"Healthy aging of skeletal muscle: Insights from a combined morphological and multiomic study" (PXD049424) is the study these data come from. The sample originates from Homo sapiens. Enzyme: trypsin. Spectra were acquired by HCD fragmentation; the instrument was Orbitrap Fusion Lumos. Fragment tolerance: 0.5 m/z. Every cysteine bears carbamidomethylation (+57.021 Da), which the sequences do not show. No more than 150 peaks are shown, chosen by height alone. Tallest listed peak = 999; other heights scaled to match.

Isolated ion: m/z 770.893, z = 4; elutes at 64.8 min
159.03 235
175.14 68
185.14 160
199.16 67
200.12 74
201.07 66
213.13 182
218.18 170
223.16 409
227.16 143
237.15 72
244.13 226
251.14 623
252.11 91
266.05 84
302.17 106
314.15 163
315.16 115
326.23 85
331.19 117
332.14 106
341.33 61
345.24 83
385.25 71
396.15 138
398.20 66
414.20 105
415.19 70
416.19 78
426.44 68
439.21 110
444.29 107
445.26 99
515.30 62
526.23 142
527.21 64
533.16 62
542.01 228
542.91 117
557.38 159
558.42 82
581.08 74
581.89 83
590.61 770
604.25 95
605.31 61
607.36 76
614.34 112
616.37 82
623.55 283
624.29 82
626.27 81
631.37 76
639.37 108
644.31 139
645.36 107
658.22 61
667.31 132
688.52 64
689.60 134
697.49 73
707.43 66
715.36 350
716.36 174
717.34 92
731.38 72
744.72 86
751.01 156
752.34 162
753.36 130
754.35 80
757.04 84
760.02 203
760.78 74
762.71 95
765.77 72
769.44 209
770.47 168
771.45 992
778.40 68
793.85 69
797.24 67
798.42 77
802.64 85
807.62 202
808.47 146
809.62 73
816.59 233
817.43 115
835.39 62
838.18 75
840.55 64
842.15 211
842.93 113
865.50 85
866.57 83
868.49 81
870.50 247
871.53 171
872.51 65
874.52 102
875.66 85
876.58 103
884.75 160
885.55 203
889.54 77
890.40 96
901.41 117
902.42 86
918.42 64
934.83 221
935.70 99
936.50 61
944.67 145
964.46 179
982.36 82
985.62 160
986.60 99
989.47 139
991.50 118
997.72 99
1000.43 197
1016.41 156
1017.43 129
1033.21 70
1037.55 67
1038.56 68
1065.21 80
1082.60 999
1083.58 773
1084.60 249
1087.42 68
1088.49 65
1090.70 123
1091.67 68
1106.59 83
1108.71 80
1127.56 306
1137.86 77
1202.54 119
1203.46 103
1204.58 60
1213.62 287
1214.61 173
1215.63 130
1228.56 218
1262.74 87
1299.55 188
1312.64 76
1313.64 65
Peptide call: HLYTEAWDADKTSIHVMPDTPDILLAK [99%]
Monoisotopic mass: 3079.5325 Da
Matched intensity: 40%
Source protein: Nebulin (NEB, P20929)
Organism: Homo sapiens
Residues the ladder does not order: H1-L2, K11-S13, I14-H15, P21-D22, A26-K27
Peaks accounted for:
159.03: W immonium
200.12: y2-H2O
218.18: y2
223.16: a2
251.14: b2
314.15: y3-NH3
331.19: y3
385.25: y7^2+
396.15: b3-H2O
414.20: b3
444.29: y4
515.30: b4
557.38: y5
590.61: b15^3+
607.36: y11^2+
626.27: b5-H2O
644.31: b5
715.36: b6
716.36: b6 isotope
760.02: b13^2+
816.59: b14^2+ or y15-H2O^2+
870.50: y8
871.53: y8 isotope
901.41: b7
902.42: b7 isotope
985.62: y9
986.60: y9 isotope
997.72: y18^2+
1016.41: b8
1017.43: b8 isotope
1033.21: y19^2+
1082.60: y10
1083.58: y10 isotope
1087.42: b9
1090.70: y20^2+
1202.54: b10
1203.46: b10 isotope
1213.62: y11
1214.61: y11 isotope
1262.74: b22^2+